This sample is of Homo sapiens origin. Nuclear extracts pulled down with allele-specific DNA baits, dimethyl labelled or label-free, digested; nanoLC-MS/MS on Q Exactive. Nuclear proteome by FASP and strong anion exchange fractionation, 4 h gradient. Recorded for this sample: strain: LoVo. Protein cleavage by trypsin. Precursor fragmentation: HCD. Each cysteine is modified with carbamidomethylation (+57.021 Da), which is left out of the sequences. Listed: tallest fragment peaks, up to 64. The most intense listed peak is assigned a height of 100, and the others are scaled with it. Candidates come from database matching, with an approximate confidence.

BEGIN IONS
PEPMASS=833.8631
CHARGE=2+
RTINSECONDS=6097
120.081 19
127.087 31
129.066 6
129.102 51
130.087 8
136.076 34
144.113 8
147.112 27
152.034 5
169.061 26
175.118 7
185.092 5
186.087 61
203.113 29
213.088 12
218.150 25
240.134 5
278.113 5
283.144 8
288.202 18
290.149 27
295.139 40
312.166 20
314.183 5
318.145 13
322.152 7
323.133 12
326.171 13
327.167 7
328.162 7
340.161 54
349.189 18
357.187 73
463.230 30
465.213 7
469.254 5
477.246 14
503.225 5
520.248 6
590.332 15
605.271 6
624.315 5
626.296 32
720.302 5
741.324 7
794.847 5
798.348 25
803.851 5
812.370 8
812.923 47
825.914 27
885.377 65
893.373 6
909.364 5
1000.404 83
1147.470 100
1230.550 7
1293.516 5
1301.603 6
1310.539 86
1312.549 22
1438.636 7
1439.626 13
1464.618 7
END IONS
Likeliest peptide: [Carbamyl]-GQKYFDSGDYNMAK (strong, 90%); alternatively GQK[Carbamyl]YFDSGDYNMAK (very weak, 5%)
These differ only in where the modification sits.
PTMs: carbamylation on the N-terminus
Error: +1.4 ppm
Observed mass: 1665.712 Da
Stretches of unproven order: G1-Q2
Matched peaks under the best match:
120.081 → immonium F
129.102 → y1-H2O
130.087 → y1-NH3
136.076 → immonium Y
147.112 → y1
218.150 → y2
278.113 → int YN
340.161 → b3-NH3
349.189 → y3
357.187 → b3
463.230 → y4
503.225 → b4-NH3
520.248 → b4
626.296 → y5
741.324 → y6
798.348 → y7
885.377 → y8
909.364 → b8-NH3
1000.404 → y9
1147.470 → y10
1293.516 → y11-NH3
1310.539 → y11
1438.636 → y12